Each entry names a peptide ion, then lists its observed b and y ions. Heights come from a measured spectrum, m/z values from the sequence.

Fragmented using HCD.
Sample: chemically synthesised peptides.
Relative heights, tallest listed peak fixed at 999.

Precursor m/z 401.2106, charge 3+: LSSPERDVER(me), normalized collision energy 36
189.135 : 559 = y1
201.123 : 80 = b2
318.177 : 60 = y2
344.690 : 190 = y5^2+
409.212 : 90 = y6^2+
417.246 : 260 = y3
457.738 : 400 = y7^2+
501.254 : 440 = y8^2+
532.273 : 210 = y4
544.770 : 999 = y9^2+
785.379 : 40 = b7

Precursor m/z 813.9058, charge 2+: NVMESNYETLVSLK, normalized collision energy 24
147.113 : 80 = y1
214.119 : 789 = b2
260.197 : 60 = y2
345.159 : 240 = b3
347.229 : 360 = y3
446.297 : 150 = y4
474.202 : 170 = b4
559.381 : 50 = y5
561.234 : 40 = b5
577.309 : 20 = y10^2+
660.429 : 100 = y6
675.277 : 20 = b6
707.350 : 270 = y12^2+
756.884 : 30 = y13^2+
789.472 : 240 = y7
838.340 : 40 = b7
952.535 : 180 = y8
967.383 : 20 = b8
1066.578 : 200 = y9
1153.610 : 669 = y10
1181.514 : 30 = b10
1280.583 : 40 = b11
1282.652 : 649 = y11
1413.693 : 999 = y12

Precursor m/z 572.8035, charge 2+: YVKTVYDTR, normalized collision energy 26
175.119 : 20 = y1
263.139 : 170 = b2
276.167 : 999 = y2
391.194 : 20 = y3
391.234 : 50 = b3
441.738 : 789 = y7^2+
491.272 : 120 = y8^2+
492.282 : 100 = b4
554.257 : 180 = y4
591.350 : 60 = b5
653.325 : 240 = y5
754.373 : 709 = y6
869.440 : 340 = b7
882.468 : 529 = y7
981.536 : 20 = y8

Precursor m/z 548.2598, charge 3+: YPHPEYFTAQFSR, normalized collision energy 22
175.119 : 40 = y1
205.113 : 10 = y3^2+
261.123 : 30 = b2
262.151 : 120 = y2
269.143 : 120 = y4^2+
304.661 : 160 = y5^2+
355.185 : 200 = y6^2+
394.174 : 60 = b6^2+
398.182 : 60 = b3
409.219 : 669 = y3
428.719 : 60 = y7^2+
467.708 : 110 = b7^2+
495.235 : 90 = b4
518.232 : 290 = b8^2+
537.278 : 999 = y4
553.751 : 110 = b9^2+
608.315 : 739 = y5
617.780 : 100 = b10^2+
623.299 : 40 = y10^2+
624.278 : 80 = b5
691.828 : 40 = y11^2+
709.363 : 490 = y6
740.354 : 40 = y12^2+
787.341 : 410 = b6
856.431 : 40 = y7
934.409 : 440 = b7
1019.495 : 10 = y8
1035.457 : 240 = b8
1106.494 : 140 = b9
1234.553 : 30 = b10

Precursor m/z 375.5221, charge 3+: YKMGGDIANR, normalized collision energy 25
175.119 : 100 = y1
180.603 : 40 = y3^2+
237.145 : 40 = y4^2+
289.162 : 230 = y2
292.166 : 80 = b2
326.642 : 90 = b6^2+
360.199 : 999 = y3
423.206 : 30 = b3
473.283 : 120 = y4
481.248 : 160 = y9^2+
537.249 : 20 = b5
588.310 : 30 = y5
645.331 : 20 = y6
652.276 : 420 = b6
702.353 : 90 = y7
765.360 : 50 = b7
833.393 : 40 = y8

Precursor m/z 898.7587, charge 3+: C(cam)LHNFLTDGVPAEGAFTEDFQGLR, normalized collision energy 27
175.119 : 80 = y1
288.203 : 20 = y2
345.224 : 100 = y3
473.283 : 40 = y4
501.229 : 10 = b8^2+
525.224 : 40 = b4
529.740 : 140 = b9^2+
556.772 : 40 = y9^2+
579.274 : 50 = b10^2+
620.352 : 120 = y5
627.800 : 30 = b11^2+
672.292 : 60 = b5
685.323 : 10 = y12^2+
720.841 : 20 = y13^2+
735.378 : 130 = y6
756.351 : 10 = b14^2+
769.368 : 999 = y14^2+
785.376 : 140 = b6
791.870 : 40 = b15^2+
847.413 : 10 = y16^2+
864.421 : 190 = y7
865.404 : 90 = b16^2+
886.424 : 40 = b7
965.469 : 370 = y8
1001.451 : 60 = b8
1058.472 : 300 = b9
1112.537 : 340 = y9
1157.541 : 839 = b10
1183.574 : 100 = y10
1240.596 : 240 = y11
1369.638 : 70 = y12
1440.675 : 40 = y13
1537.728 : 180 = y14

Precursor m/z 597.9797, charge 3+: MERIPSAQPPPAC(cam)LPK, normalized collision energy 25
147.113 : 30 = y1
244.166 : 30 = y2
314.168 : 20 = b5^2+
343.189 : 20 = y6^2+
357.684 : 30 = b6^2+
391.715 : 140 = y7^2+
393.202 : 50 = b7^2+
440.241 : 999 = y8^2+
457.232 : 330 = b8^2+
504.271 : 20 = y9^2+
505.758 : 60 = b9^2+
530.276 : 60 = b4
588.317 : 30 = y5
685.370 : 130 = y6
714.360 : 70 = b6
774.887 : 10 = b14^2+
782.423 : 310 = y7
785.397 : 190 = b7
823.413 : 40 = b15^2+
830.946 : 10 = y15^2+
879.476 : 619 = y8
913.456 : 529 = b8
1007.534 : 10 = y9

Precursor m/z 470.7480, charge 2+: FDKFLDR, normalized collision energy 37
175.119 : 470 = y1
263.103 : 50 = b2
290.146 : 90 = y2
339.700 : 100 = y5^2+
391.198 : 50 = b3
397.214 : 50 = y6^2+
403.230 : 390 = y3
538.266 : 40 = b4
550.298 : 999 = y4
678.393 : 370 = y5
793.420 : 250 = y6

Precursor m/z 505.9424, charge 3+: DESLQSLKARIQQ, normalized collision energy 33
147.076 : 90 = y1
245.077 : 330 = b2
275.135 : 20 = y2
332.109 : 40 = b3
372.230 : 40 = y6^2+
388.219 : 10 = y3
428.772 : 20 = y7^2+
472.288 : 150 = y8^2+
536.317 : 220 = y9^2+
544.320 : 50 = y4
592.859 : 210 = y10^2+
615.357 : 180 = y5
636.375 : 999 = y11^2+
700.896 : 30 = y12^2+
743.452 : 150 = y6
856.536 : 60 = y7
943.568 : 120 = y8
1071.627 : 30 = y9

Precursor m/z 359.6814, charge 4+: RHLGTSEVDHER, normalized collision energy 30
147.587 : 240 = b2^2+
175.119 : 210 = y1
221.114 : 220 = y3^2+
232.640 : 110 = b4^2+
278.627 : 90 = y4^2+
294.167 : 999 = b2
304.162 : 280 = y2
328.162 : 70 = y5^2+
391.201 : 70 = b7^2+
407.251 : 60 = b3
436.199 : 200 = y7^2+
441.220 : 539 = y3
464.273 : 120 = b4
486.723 : 70 = y8^2+
515.233 : 120 = y9^2+
556.247 : 490 = y4
565.320 : 50 = b5
652.353 : 50 = b6
655.316 : 340 = y5
781.395 : 70 = b7
784.358 : 150 = y6
871.390 : 200 = y7

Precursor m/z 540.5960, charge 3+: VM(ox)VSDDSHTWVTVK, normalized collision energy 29
147.113 : 210 = y1
246.181 : 90 = y2
247.111 : 529 = b2
346.180 : 70 = b3
347.229 : 140 = y3
433.212 : 10 = b4
435.745 : 50 = y7^2+
444.182 : 10 = b8^2+
446.297 : 60 = y4
479.261 : 200 = y8^2+
494.706 : 10 = b9^2+
536.775 : 70 = y9^2+
587.745 : 20 = b10^2+
594.288 : 100 = y10^2+
632.377 : 100 = y5
637.804 : 659 = y11^2+
663.265 : 20 = b6
687.338 : 999 = y12^2+
733.424 : 180 = y6
760.856 : 290 = y13^2+
870.483 : 50 = y7
957.515 : 30 = y8
1072.542 : 20 = y9
1174.483 : 20 = b10
1187.569 : 30 = y10
1274.601 : 50 = y11

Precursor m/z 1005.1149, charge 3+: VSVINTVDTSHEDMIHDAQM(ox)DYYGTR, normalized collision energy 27
175.119 : 72 = y1
187.108 : 169 = b2
286.176 : 493 = b3
333.188 : 72 = y3
399.260 : 156 = b4
614.351 : 72 = b6
659.315 : 205 = y5
686.783 : 217 = y11^2+
713.419 : 48 = b7
774.342 : 48 = y6
808.845 : 96 = y13^2+
866.359 : 96 = y14^2+
889.923 : 108 = b16^2+
930.880 : 72 = y15^2+
947.436 : 84 = b17^2+
982.955 : 96 = b18^2+
1042.925 : 144 = y17^2+
1049.436 : 96 = y8
1093.449 : 313 = y18^2+
1120.473 : 241 = y9
1150.963 : 710 = y19^2+
1153.585 : 48 = b11
1178.015 : 96 = b21^2+
1200.497 : 578 = y20^2+
1235.500 : 120 = y10
1251.021 : 445 = y21^2+
1308.042 : 999 = y22^2+
1364.584 : 253 = y23^2+
1372.559 : 120 = y11
1414.119 : 72 = y24^2+
1457.635 : 48 = y25^2+

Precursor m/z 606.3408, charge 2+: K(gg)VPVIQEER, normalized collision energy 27
175.119 : 10 = y1
304.162 : 10 = y2
342.214 : 220 = b2
435.738 : 80 = y7^2+
561.263 : 20 = y4
674.347 : 40 = y5
773.415 : 10 = y6
870.468 : 999 = y7
969.536 : 10 = y8